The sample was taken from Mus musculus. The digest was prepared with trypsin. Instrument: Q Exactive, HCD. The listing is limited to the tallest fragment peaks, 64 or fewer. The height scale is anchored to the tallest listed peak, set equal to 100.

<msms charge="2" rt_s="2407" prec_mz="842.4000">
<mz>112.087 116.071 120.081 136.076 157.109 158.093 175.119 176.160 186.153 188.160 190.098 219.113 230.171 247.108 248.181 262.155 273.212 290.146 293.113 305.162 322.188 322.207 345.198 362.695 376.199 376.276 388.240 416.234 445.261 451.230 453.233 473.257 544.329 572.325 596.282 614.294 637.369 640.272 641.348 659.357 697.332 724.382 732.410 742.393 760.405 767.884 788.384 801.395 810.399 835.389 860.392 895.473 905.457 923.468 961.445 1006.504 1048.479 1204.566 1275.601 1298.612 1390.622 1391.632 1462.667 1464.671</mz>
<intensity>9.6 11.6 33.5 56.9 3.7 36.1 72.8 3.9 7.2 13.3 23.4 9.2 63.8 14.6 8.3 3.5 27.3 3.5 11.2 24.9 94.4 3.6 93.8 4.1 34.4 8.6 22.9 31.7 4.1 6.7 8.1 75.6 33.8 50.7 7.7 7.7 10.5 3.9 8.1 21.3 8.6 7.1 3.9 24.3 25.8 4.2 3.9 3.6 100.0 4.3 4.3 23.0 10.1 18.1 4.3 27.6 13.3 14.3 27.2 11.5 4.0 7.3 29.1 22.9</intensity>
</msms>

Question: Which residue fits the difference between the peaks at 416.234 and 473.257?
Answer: The distance between the peaks is 57.023, which fits the residue mass of glycine (G), 57.021.

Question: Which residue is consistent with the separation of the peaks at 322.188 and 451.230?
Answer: Delta = 129.042; match: glutamate (E) (residue mass 129.043).

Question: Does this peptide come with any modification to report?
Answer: Yes (a TMT 6/10/11-plex tag on the N-terminus and oxidation on M8).

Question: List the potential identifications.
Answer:
1. (+229.16)-DAGVSTYM(+15.99)YEFR: 0.99

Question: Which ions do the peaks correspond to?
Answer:
| m/z | ion |
|---|---|
| 112.087 | imm(R-NH3) |
| 120.081 | imm(F) |
| 136.076 | imm(Y) |
| 157.109 | y1-H2O |
| 158.093 | y1-NH3 |
| 175.119 | y1 |
| 230.171 | cleaved tag |
| 293.113 | int(YE) |
| 305.162 | y2-NH3 |
| 322.188 | y2 |
| 345.198 | b1 |
| 388.240 | a2 |
| 416.234 | b2 |
| 445.261 | a3 |
| 451.230 | y3 |
| 473.257 | b3 |
| 544.329 | a4 |
| 572.325 | b4 |
| 596.282 | y4-H2O |
| 614.294 | y4 |
| 641.348 | b5-H2O |
| 659.357 | b5 |
| 697.332 | y5-CH4SO |
| 732.410 | a6 |
| 742.393 | b6-H2O |
| 760.405 | b6 |
| 810.399 | parent-CH4SO^2 |
| 860.392 | y6-CH4SO |
| 895.473 | a7 |
| 905.457 | b7-H2O |
| 923.468 | b7 |
| 961.445 | y7-CH4SO |
| 1006.504 | b8-CH4SO |
| 1048.479 | y8-CH4SO |
| 1204.566 | y10-CH4SO |
| 1275.601 | y11-CH4SO |
| 1298.612 | b10-CH4SO |

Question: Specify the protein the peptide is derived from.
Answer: Carboxylesterase 1C (Ces1c, P23953), residues 426 to 437; it is shared, with other genes numbering 1.